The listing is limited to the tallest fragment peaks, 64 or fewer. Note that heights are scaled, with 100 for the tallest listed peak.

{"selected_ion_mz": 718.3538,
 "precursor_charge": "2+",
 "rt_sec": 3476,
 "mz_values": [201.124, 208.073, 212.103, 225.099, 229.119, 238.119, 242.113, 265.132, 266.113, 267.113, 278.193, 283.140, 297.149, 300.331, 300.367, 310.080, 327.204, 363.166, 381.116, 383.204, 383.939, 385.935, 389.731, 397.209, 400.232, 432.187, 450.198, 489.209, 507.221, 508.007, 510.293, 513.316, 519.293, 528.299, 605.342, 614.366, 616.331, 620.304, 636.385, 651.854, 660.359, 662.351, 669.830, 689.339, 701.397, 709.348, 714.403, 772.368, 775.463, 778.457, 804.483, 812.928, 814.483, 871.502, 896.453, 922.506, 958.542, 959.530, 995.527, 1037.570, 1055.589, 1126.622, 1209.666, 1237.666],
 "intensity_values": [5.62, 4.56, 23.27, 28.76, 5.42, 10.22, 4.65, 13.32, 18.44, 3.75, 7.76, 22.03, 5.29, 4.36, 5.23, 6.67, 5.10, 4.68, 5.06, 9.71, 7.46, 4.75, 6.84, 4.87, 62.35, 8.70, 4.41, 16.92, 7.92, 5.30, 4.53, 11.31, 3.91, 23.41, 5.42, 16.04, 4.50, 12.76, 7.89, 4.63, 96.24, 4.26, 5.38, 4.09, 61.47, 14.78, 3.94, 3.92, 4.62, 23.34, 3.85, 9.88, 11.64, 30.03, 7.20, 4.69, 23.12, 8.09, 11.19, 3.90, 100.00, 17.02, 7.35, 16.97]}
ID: QT[Phospho]APSGLSTLPQR - 99%
Mass error: +4.3 ppm; Matched intensity: 52%; Cleavages seen: 9 of 12; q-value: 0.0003; Source protein: Aurora kinase B (AURKB, Q96GD4); Position in protein: 15-27; Organism: Homo sapiens; Precursor neutral mass: 1434.693 Da; Stretches of unproven order: Q1-T2, P11-R13
Ions assigned:
201.124  internal LS
212.103  b2-H3PO4
242.113  internal PSG
283.140  b3-H3PO4
310.080  b2
381.116  b3
383.204  y3-NH3
400.232  y3
513.316  y4
519.293  y10-H2O^2
528.299  y10^2
605.342  y12-H3PO4^2
614.366  y5
701.397  y6
709.348  prec-H2O^2
814.483  y7
871.502  y8
958.542  y9
1037.570  y10-H2O
1055.589  y10
1126.622  y11
1209.666  y12-H3PO4

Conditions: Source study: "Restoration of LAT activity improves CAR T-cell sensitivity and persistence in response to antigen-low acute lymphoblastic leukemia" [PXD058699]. Sample from Homo sapiens. Conditions of this sample: strain: Jurkat (CD22BBz CAR clone) co-incubated with NALM6; material: cells; time: 15 min co-incubation; extract: phosphopeptides (TiO2 and Fe-NTA enrichment); fraction: high pH fraction 11. Digestion enzyme: trypsin. Instrument = Q Exactive HF-X; fragmentation = HCD.